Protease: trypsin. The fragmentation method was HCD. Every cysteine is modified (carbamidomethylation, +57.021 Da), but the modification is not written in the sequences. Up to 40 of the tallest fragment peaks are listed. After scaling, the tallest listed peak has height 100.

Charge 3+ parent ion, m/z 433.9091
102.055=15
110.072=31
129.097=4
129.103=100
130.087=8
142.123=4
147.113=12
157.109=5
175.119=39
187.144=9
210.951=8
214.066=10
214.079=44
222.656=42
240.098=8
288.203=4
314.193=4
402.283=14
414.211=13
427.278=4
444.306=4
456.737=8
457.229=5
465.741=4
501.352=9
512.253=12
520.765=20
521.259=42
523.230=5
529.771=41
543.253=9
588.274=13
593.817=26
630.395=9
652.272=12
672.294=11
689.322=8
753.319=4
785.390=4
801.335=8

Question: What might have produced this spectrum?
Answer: QREQ(deam)EIALRR (highly likely, 95%)

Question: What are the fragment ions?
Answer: 175.119 (y(1)+), 444.306 (y(3)+), 222.656 (y(3)++), 414.211 (b(3)+), 543.253 (b(4)+), 672.294 (b(5)+), 157.109 (y(1)-H2O+), 314.193 (y(2)-NH3+), 427.278 (y(3)-NH3+), 102.055 (immonium E)

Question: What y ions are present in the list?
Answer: y1 and y3.

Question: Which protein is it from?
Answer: GRB10-interacting GYF protein 2 (GIGYF2, Q6Y7W6, Homo sapiens), residues 797 to 806.